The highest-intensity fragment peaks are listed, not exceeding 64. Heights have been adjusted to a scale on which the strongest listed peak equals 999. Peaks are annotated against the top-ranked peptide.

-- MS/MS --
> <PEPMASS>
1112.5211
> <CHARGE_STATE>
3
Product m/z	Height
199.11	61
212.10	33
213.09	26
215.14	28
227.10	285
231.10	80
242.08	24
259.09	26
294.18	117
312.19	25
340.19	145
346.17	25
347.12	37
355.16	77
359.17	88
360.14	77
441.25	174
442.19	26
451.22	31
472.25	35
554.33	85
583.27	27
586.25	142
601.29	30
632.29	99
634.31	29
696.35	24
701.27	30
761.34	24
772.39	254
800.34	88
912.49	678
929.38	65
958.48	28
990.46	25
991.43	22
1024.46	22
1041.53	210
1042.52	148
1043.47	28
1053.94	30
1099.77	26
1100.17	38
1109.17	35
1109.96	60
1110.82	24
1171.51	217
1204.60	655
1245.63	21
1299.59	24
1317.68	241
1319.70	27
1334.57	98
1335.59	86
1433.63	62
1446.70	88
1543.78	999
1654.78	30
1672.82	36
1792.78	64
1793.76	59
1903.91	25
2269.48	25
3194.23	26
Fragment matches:
- y12, 1543.78
- y7, 912.49
- y9, 1204.60
- int EP, 227.10
- y12^2, 772.39
- y10, 1317.68
- b12, 1171.51
- y8, 1041.53
- y3, 441.25
- int PEI, 340.19
- b7, 586.25
- y2, 294.18
- int PEIYE, 632.29
- b13, 1334.57
- y24^2, 1446.70
- b9, 800.34
- int PNF, 359.17
- y4, 554.33
- int TE, 231.10
- int PAAD, 355.16
- int TEE, 360.14
- b10, 929.38
- b17, 1792.78
- b14, 1433.63
- int EP-28, 199.11
- b4, 347.12
- y13, 1672.82
- int PN, 212.10
- b8, 701.27
- int PAADVE, 583.27
- int EE, 259.09
- int TE-18, 213.09
- b3-18, 242.08
- b11-18, 1024.46
Candidate: GSDSPAADVEIEYVTEEPEIYEPNFIFFK - 99%
PTMs: none
Theoretical neutral mass: 3334.5445 Da
Share of listed intensity explained: 84%
Protein match: Splicing factor 3B subunit 2 (SF3B2, Q13435)
Location: 359-387
Taxon: Homo sapiens

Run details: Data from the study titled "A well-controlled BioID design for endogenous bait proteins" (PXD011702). The specimen is from Homo sapiens. Conditions of this sample: strain: HCT116; material: cells; treatment: doxorubicin and biotin; dose: doxorubicin 1 µM; biotin 50 µM; time: 24 h; medium: McCoy's 5A with dialyzed FBS; extract: streptavidin enrichment of biotinylated proteins. Protease used: trypsin. The measurements were made on Q Exactive. These are deconvoluted peaks, so an ion of higher charge, the precursor included, can appear at its 1+ m/z.